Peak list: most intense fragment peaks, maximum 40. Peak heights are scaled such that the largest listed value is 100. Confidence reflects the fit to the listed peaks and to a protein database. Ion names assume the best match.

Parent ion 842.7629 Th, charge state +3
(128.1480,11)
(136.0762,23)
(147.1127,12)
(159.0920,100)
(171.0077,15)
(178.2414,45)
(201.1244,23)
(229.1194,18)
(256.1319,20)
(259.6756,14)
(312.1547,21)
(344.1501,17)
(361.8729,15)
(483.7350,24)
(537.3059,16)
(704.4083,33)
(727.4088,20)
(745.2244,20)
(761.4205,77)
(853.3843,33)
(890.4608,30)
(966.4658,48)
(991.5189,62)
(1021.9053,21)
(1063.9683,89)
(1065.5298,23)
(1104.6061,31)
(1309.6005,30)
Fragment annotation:
147.1127	y1
201.1244	internal LS
229.1194	internal DL
483.7350	b9^2
704.4083	y6
761.4205	y7
853.3843	b8
890.4608	y8
966.4658	b9
991.5189	y9
1065.5298	b10
1104.6061	y10
1309.6005	b12
ID: GNHQLSTDLVEDLLTEGPAFELK (highly likely, 90%)
Bonds covered: 10 of 22; Protein: Helicase ATP-binding domain-containing protein (drh-3, Q93413); Protein's organism: Caenorhabditis elegans

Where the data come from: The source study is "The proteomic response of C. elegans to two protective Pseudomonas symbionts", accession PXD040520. Sample: Caenorhabditis elegans. The sample: material: whole body; genotype: wild type; treatment: Pseudomonas lurida MYb11; time: 12 h post L4 (young adult); medium: peptone-free medium plates. Enzyme used for proteolysis: trypsin. Measured on Orbitrap Fusion Lumos (HCD).